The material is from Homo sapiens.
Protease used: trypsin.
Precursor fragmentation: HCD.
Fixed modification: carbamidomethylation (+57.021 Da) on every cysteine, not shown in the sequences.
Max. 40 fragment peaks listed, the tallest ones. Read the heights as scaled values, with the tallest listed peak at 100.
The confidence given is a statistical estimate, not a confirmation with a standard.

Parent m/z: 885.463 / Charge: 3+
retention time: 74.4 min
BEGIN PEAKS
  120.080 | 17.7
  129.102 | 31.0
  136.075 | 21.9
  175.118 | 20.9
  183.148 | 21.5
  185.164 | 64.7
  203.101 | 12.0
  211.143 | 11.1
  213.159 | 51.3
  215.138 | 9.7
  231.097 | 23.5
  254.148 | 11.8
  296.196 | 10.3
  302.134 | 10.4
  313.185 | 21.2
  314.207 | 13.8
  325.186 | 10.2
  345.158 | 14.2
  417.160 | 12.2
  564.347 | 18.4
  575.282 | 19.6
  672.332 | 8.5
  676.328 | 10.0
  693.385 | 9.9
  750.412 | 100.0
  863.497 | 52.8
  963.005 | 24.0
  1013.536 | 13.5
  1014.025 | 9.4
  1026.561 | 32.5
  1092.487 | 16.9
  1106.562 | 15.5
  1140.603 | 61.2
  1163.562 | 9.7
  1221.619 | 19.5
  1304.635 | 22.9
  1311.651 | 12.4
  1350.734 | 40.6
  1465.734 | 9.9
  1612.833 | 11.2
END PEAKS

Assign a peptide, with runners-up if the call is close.
VLTEADTPSKFDPINYLGEYLIR (0.99)

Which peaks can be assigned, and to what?
immonium F at 120.080; immonium Y at 136.075; y_1 at 175.118; PI-CO internal at 183.148; a_2 at 185.164; TE-CO internal at 203.101; PI internal at 211.143; b_2 at 213.159; LT internal at 215.138; TE internal at 231.097; b_3-H2O at 296.196; TEA internal at 302.134; PSK internal at 313.185; b_3 at 314.207; PIN internal at 325.186; TEAD internal at 417.160; y_4 at 564.347; PSKFD internal at 575.282; PSKFDP internal at 672.332; y_5 at 693.385; y_6 at 750.412; y_7 at 863.497; y_16^2+ at 963.005; y_17^2+ at 1013.536; y_8 at 1026.561; y_19^2+ at 1106.562; y_9 at 1140.603; y_21^2+ at 1221.619; b_12 at 1304.635; y_11 at 1350.734; y_13 at 1612.833

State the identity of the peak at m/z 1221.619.
The ion y_21^2+ accounts for m/z 1221.619: the last 21 residues (TEADTPSKFDPINYLGEYLIR), charge 2+.

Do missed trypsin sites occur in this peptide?
Total missed: 1 (after K10).